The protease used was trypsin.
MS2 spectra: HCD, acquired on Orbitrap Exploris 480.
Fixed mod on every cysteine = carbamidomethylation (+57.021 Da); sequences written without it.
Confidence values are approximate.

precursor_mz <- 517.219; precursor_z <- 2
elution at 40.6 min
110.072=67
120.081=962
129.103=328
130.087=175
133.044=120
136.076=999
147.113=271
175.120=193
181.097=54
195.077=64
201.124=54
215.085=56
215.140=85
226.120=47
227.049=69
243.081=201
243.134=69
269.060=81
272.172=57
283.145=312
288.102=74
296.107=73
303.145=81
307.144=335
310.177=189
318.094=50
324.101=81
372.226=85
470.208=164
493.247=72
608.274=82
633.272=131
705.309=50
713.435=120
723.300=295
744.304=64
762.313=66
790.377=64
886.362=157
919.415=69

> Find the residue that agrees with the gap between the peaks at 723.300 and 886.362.
The gap equals 163.062 and corresponds to tyrosine (Y), which has a residue mass of 163.063.

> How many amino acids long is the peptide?
8 residues long.

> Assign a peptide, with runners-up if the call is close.
1. FYDDSVCK | very strong

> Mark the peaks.
120.08 [immonium F]; 129.10 [y1-18]; 130.09 [y1-17]; 133.04 [immonium C(cam)]; 136.08 [immonium Y]; 147.11 [y1]; 283.15 [a2]; 307.14 [y2]; 318.09 [int. DDS]; 493.25 [y4]; 608.27 [y5]; 723.30 [y6]; 886.36 [y7]